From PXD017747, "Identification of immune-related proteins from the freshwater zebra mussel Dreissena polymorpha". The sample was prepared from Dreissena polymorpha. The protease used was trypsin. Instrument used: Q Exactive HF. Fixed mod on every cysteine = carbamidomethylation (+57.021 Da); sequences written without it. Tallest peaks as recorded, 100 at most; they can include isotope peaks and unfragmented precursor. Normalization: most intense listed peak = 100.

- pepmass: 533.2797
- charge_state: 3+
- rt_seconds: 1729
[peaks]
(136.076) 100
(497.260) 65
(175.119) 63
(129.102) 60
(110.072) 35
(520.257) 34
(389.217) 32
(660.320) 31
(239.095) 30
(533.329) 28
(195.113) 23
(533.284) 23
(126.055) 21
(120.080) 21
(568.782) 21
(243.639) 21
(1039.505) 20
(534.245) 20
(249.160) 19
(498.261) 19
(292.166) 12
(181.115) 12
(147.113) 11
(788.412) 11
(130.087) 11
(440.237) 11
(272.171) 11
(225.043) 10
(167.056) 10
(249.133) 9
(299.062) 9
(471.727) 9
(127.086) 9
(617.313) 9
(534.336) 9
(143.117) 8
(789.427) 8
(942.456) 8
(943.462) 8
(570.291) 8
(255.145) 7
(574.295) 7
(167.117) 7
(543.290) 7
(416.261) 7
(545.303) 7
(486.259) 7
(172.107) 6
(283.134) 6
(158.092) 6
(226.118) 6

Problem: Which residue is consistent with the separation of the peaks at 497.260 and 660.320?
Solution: The match is tyrosine (Y): gap 163.060, residue mass 163.063.

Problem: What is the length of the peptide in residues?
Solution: It has 16 residues.

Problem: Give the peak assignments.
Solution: 110.072 imm. H; 136.076 imm. Y; 143.117 a2; 158.092 y1-NH3; 167.117 int PP-CO; 175.119 y1; 195.113 int PP; 249.133 y5++; 292.166 int PPP; 389.217 int PPPP; 440.237 y4; 471.727 y9++; 497.260 y5; 498.261 y5 M+1; 520.257 y10++; 543.290 int PPPPPG; 568.782 y11++; 574.295 int PPPPGQ; 617.313 y12++; 660.320 y6; 942.456 y9; 943.462 y9 M+1; 1039.505 y10

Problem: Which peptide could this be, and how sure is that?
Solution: VAPPPPPPGQYGGAHR, 0.99

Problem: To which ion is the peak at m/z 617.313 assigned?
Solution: That's y12++ at m/z 617.313, in other words the last 12 residues (PPPPGQYGGAHR), charge 2+.

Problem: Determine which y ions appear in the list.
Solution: y1, y4, y5, y6, y9, y10, y11 and y12.